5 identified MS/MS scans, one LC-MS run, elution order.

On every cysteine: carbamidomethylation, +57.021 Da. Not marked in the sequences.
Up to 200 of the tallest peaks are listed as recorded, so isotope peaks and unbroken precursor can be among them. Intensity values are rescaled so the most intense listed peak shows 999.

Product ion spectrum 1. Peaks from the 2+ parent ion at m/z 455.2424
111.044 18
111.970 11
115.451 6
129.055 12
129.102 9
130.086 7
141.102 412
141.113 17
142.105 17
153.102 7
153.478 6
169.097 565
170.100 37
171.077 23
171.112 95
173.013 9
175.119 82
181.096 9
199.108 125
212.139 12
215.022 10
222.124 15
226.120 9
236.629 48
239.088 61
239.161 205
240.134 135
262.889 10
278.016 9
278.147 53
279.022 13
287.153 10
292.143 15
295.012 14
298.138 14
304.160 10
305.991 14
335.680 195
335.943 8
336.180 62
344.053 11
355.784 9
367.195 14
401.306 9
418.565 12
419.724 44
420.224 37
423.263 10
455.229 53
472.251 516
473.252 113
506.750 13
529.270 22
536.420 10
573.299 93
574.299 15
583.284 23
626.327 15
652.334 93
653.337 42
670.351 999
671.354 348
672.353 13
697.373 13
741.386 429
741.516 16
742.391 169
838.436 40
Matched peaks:
* 175.119 = y1
* 304.160 = y2
* 472.251 = y4
* 236.629 = y4++
* 573.299 = y5
* 287.153 = y5++
* 670.351 = y6
* 335.680 = y6++
* 741.386 = y7
* 838.436 = y8
* 419.724 = y8++
* 169.097 = b2
* 240.134 = b3
* 278.147 = y5-H2O++
* 652.334 = y6-H2O
* 222.124 = b3-H2O
* 141.102 = a2
* 212.139 = a3
* 171.112 = internal PT-CO
* 181.096 = internal PT-H2O
* 199.108 = internal PT
* 298.138 = internal PAE
* 367.195 = internal PAPT
* 142.105 = a2 isotope
* 170.100 = b2 isotope
* 336.180 = y6++ isotope
* 420.224 = y8++ isotope
* 473.252 = y4 isotope
* 574.299 = y5 isotope
* 653.337 = y6-H2O isotope
* 671.354 = y6 isotope
* 672.353 = y6 2nd isotope
* 742.391 = y7 isotope
Plausible peptides: {"APAPTPAER": "99%"}
Mass error: -1.5 ppm | Matched intensity: 87% | Bond coverage: 7 of 8 | Species: Homo sapiens

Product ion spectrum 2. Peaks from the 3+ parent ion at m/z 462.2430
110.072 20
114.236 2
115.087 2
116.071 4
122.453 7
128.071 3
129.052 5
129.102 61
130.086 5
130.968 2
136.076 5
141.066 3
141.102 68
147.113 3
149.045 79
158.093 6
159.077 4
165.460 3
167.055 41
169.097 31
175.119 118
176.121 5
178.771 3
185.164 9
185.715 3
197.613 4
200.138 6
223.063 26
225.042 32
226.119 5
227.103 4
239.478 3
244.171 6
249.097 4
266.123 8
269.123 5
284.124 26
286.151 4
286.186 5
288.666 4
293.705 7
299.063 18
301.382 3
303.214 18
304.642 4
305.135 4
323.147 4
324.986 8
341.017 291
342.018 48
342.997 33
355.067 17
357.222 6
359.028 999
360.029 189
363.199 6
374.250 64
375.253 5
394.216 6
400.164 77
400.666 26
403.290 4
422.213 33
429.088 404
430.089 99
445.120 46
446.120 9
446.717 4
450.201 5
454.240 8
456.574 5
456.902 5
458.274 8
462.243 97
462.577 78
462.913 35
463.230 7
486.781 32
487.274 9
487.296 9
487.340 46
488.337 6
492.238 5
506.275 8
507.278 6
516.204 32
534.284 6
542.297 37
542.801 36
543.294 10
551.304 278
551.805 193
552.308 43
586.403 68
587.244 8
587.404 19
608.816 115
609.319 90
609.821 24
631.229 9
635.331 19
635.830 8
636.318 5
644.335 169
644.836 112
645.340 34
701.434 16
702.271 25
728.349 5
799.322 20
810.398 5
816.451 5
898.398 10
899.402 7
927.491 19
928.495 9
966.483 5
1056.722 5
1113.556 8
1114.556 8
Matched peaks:
* 175.119 = y1
* 303.214 = y2
* 374.250 = y3
* 244.171 = y4++
* 586.403 = y5
* 293.705 = y5++
* 701.434 = y6
* 816.451 = y7
* 486.781 = y8++
* 551.304 = y9++
* 608.816 = y10++
* 644.335 = y11++
* 169.097 = b2
* 284.124 = b3
* 799.322 = b7
* 400.164 = b7++
* 158.093 = y1-NH3
* 286.186 = y2-NH3
* 357.222 = y3-NH3
* 542.297 = y9-H2O++
* 635.331 = y11-H2O++
* 141.102 = a2
* 462.243 = parent+++
* 516.204 = internal DERD
* 176.121 = y1 isotope
* 375.253 = y3 isotope
* 400.666 = b7++ isotope
* 462.577 = parent+++ isotope
* 462.913 = parent+++ 2nd isotope
* 542.801 = y9-H2O++ isotope
* 551.805 = y9++ isotope
* 552.308 = y9++ 2nd isotope
* 587.404 = y5 isotope
* 609.319 = y10++ isotope
* 609.821 = y10++ 2nd isotope
* 635.830 = y11-H2O++ isotope
* 644.836 = y11++ isotope
* 645.340 = y11++ 2nd isotope
Plausible peptides: {"PADERDDVLAKR": "99%"}
Mass error: -2.5 ppm | Matched intensity: 41% | Bond coverage: 11 of 11 | Species: Homo sapiens

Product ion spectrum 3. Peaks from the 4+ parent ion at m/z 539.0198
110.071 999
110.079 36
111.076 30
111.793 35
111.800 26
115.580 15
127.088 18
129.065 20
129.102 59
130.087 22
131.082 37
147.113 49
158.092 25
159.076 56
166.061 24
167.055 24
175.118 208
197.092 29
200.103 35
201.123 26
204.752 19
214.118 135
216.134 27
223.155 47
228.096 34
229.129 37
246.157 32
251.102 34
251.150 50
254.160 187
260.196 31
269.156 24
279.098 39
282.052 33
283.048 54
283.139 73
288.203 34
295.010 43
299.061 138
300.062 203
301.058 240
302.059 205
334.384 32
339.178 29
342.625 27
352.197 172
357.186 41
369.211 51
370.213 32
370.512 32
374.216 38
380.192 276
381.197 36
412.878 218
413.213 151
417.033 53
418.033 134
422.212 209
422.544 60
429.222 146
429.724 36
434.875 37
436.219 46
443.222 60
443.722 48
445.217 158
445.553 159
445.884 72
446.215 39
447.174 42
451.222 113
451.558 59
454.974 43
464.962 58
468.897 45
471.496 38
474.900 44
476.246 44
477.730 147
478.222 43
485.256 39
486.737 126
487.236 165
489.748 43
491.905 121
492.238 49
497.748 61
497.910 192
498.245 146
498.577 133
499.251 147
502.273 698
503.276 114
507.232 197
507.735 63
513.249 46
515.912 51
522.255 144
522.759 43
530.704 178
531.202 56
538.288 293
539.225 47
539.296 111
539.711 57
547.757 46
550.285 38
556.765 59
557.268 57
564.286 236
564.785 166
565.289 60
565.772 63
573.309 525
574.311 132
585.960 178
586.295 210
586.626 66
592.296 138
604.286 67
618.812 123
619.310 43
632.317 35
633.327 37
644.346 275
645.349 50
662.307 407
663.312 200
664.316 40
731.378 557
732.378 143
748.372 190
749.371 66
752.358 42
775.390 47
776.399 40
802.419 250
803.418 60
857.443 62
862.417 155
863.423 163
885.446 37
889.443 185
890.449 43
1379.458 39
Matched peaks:
* 175.118 = y1
* 246.157 = y2
* 374.216 = y3
* 502.273 = y5
* 573.309 = y6
* 644.346 = y7
* 731.378 = y8
* 802.419 = y9
* 889.443 = y10
* 380.192 = b3
* 564.286 = b11++
* 422.212 = b12+++
* 451.222 = b13+++
* 474.900 = b14+++
* 158.092 = y1-NH3
* 229.129 = y2-NH3
* 357.186 = y3-NH3
* 436.219 = y10-H2O++
* 352.197 = a3
* 129.065 = internal AG
* 131.082 = internal SA-CO
* 159.076 = internal SA
* 200.103 = internal AQ
* 223.155 = internal LH-CO
* 251.150 = internal LH
* 254.160 = internal PR
* 110.071 = imm(H)
* 111.076 = imm(H) isotope
* 381.197 = b3 isotope
* 422.544 = b12+++ isotope
* 451.558 = b13+++ isotope
* 503.276 = y5 isotope
* 564.785 = b11++ isotope
* 565.289 = b11++ 2nd isotope
* 574.311 = y6 isotope
* 645.349 = y7 isotope
* 732.378 = y8 isotope
* 803.418 = y9 isotope
* 890.449 = y10 isotope
Plausible peptides: {"(ac)-SLHPRPGEGPGHSASAAGAQAR": "99%"}
Mass error: -1.0 ppm | Matched intensity: 42% | Bond coverage: 11 of 21 | Species: Homo sapiens

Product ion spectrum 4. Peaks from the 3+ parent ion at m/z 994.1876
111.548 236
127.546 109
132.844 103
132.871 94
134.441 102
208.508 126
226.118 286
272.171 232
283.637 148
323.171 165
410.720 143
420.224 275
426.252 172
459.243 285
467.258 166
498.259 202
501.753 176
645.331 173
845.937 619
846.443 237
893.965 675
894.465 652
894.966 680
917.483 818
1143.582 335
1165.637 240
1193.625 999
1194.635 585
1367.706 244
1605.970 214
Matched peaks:
* 272.171 = y2
* 410.720 = y7++
* 917.483 = y8
* 459.243 = y8++
* 1367.706 = y12
* 893.965 = y16++
* 226.118 = b3
* 1193.625 = b13
* 1165.637 = a13
* 323.171 = internal PPQ
* 420.224 = internal PPPQ
* 645.331 = internal PPPQPQ
* 894.465 = y16++ isotope
* 894.966 = y16++ 2nd isotope
* 1194.635 = b13 isotope
Plausible peptides: {"GAPERPLAATSAAPPPQPQPQPPPQPEPR selected as M+1": "90%"}
Matched intensity: 68% | Bond coverage: 6 of 28 | Species: Homo sapiens

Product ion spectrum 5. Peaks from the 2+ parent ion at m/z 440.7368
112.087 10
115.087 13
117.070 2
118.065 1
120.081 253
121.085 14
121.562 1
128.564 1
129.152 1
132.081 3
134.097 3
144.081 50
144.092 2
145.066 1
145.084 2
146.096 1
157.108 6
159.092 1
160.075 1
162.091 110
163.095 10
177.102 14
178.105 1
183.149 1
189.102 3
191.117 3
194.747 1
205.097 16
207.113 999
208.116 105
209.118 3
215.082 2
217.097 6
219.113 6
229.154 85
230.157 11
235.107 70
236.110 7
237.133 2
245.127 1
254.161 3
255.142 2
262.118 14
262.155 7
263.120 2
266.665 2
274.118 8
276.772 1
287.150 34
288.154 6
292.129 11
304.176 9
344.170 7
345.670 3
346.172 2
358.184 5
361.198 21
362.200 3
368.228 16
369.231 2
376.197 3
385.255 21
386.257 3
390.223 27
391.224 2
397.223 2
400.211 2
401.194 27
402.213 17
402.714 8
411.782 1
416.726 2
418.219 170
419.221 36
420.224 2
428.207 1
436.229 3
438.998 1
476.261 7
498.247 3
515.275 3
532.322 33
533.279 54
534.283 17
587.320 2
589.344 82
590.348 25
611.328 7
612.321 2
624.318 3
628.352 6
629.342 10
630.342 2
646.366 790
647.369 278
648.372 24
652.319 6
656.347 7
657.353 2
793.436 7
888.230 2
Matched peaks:
* 229.154 = y2
* 385.255 = y3
* 532.322 = y4
* 266.665 = y4++
* 589.344 = y5
* 646.366 = y6
* 793.436 = y7
* 397.223 = y7++
* 235.107 = b2
* 292.129 = b3
* 652.319 = b6
* 368.228 = y3-NH3
* 629.342 = y6-NH3
* 217.097 = b2-H2O
* 274.118 = b3-H2O
* 207.113 = a2
* 177.102 = internal FG-CO
* 205.097 = internal FG
* 254.161 = internal RP
* 262.118 = internal FGG
* 304.176 = internal FR
* 361.198 = internal GFR
* 418.219 = internal GGFR
* 112.087 = imm(R-NH3)
* 120.081 = imm(F)
* 121.085 = imm(F) isotope
* 178.105 = internal FG-CO isotope
* 208.116 = a2 isotope
* 209.118 = a2 2nd isotope
* 230.157 = y2 isotope
* 236.110 = b2 isotope
* 263.120 = internal FGG isotope
* 362.200 = internal GFR isotope
* 369.231 = y3-NH3 isotope
* 386.257 = y3 isotope
* 419.221 = internal GGFR isotope
* 420.224 = internal GGFR 2nd isotope
* 590.348 = y5 isotope
* 630.342 = y6-NH3 isotope
* 647.369 = y6 isotope
* 648.372 = y6 2nd isotope
Plausible peptides: {"SFGGFRPL": "99%"}
Mass error: -1.4 ppm | Matched intensity: 86% | Bond coverage: 6 of 7 | Species: Homo sapiens

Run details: The material is from Homo sapiens. The method of fragmentation was HCD.